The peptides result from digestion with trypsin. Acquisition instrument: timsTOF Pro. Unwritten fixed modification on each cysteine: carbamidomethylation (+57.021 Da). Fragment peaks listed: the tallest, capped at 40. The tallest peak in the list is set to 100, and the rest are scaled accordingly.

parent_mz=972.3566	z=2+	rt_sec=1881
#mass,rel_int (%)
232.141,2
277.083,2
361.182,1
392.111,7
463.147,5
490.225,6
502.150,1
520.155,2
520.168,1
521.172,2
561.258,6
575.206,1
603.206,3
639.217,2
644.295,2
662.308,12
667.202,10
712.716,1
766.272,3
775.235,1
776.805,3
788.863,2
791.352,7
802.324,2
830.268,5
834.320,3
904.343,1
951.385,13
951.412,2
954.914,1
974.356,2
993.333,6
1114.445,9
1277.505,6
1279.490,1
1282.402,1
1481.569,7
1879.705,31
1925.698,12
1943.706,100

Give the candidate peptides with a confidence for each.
{"M(ox)EDAGM(ox)YYCETAEEGR": "high, 99%"}

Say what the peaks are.
* 232.141 = y(2)
* 277.083 = b(2)
* 361.182 = y(3)
* 392.111 = b(3)
* 463.147 = b(4)
* 490.225 = y(4)
* 520.168 = b(5)
* 561.258 = y(5)
* 603.206 = b(6)-CH4SO
* 644.295 = y(6)-H2O
* 662.308 = y(6)
* 667.202 = b(6)
* 766.272 = b(7)-CH4SO
* 776.805 = y(13)++
* 791.352 = y(7)
* 802.324 = y(14)-CH4SO++
* 830.268 = b(7)
* 834.320 = y(14)++
* 951.385 = y(8)
* 993.333 = b(8)
* 1114.445 = y(9)
* 1277.505 = y(10)
* 1282.402 = b(10)
* 1481.569 = y(12)
* 1943.706 = precursor